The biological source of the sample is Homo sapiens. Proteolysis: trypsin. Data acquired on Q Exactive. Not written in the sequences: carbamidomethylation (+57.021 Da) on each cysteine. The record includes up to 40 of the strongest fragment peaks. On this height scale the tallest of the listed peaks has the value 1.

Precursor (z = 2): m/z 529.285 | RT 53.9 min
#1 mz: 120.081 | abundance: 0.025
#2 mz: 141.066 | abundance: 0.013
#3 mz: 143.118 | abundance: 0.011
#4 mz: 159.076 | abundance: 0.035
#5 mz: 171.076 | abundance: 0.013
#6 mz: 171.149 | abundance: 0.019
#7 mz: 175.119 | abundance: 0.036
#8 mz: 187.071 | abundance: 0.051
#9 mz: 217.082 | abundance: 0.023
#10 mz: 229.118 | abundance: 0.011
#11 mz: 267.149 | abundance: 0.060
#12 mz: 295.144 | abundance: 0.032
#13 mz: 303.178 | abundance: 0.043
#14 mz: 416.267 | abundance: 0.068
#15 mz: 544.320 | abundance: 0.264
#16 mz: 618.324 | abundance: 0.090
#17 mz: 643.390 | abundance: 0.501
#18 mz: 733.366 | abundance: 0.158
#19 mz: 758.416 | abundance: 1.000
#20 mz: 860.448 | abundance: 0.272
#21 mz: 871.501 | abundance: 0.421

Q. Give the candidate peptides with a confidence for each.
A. GELDVQIQR (99%)

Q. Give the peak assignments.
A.
ion	m/z
a_2	159.076
y_1	175.119
b_2	187.071
int LD	229.118
y_2	303.178
y_3	416.267
y_4	544.320
y_5	643.390
y_6	758.416
y_7	871.501